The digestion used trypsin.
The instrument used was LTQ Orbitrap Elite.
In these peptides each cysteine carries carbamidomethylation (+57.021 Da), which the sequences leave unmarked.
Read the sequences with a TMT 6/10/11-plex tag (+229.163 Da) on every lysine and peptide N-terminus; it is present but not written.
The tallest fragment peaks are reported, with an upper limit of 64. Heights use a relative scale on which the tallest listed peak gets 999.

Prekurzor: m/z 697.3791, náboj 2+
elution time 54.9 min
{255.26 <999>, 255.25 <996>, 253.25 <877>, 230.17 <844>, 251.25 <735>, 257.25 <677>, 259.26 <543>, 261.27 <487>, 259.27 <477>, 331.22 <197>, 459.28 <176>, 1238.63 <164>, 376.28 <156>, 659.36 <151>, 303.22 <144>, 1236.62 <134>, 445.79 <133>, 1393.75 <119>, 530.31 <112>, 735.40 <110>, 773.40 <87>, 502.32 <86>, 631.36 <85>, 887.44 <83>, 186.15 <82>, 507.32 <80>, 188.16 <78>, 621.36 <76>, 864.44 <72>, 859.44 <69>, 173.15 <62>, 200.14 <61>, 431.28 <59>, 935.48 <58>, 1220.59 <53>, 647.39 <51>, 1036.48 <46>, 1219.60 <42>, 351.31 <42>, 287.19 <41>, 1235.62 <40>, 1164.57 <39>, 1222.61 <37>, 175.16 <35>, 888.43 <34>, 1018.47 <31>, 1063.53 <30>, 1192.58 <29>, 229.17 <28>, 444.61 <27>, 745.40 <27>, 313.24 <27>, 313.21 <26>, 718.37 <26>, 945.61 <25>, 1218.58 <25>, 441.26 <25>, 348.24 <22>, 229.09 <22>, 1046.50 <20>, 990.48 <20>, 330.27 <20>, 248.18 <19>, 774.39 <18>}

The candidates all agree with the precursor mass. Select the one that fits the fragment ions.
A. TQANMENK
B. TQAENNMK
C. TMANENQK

B, TQAENNMK. Matched fragment ions of the b and y series: 8 for A, 13 for B and 4 for C.

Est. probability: 99%
Fragment annotation:
cleaved tag: 230.17
b1: 331.22
b2: 459.28
y1: 376.28
b4: 659.36
a1: 303.22
prec: 1393.75
b3: 530.31
y4: 735.40
b5: 773.40
a3: 502.32
a4: 631.36
b6: 887.44
y2: 507.32
y3: 621.36
y5: 864.44
a6: 859.44
a2: 431.28
y6: 935.48
y7: 1063.53
a5: 745.40
y4-NH3: 718.37
b2-H2O: 441.26